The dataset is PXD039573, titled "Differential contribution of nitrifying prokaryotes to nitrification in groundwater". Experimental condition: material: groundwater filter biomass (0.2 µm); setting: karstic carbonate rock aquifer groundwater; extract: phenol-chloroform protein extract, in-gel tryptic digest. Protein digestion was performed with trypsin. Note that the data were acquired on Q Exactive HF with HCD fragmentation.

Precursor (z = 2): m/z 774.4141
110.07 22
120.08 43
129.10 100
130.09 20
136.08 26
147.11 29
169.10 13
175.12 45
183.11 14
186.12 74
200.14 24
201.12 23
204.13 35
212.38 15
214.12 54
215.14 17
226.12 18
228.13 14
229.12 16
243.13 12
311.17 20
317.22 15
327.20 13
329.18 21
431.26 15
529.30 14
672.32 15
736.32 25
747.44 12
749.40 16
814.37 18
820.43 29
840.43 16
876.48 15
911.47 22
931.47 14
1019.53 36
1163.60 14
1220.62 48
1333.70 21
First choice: KAESIAQAGNFNLGK
Certainty: 99%
Mods: none
Theoretical neutral mass: 1546.8104 Da
Mass error: +2.1 ppm
Explained intensity: 51%
Observed mass: 1546.814 Da
Residues whose order the peaks leave open: K1-A2, S4-I5, A6-Q7, G9-F11
Fragment ions: y1 = 147.11, y2 = 204.13, y3 = 317.22, y4 = 431.26, y7 = 749.40, y8 = 820.43, y10 = 1019.53, b2 = 200.14, b3 = 329.18, b5 = 529.30, y1-18 = 129.10, y1-17 = 130.09, y2-18 = 186.12, y9-17 = 931.47, b2-17 = 183.11, b3-18 = 311.17, imm(F) = 120.08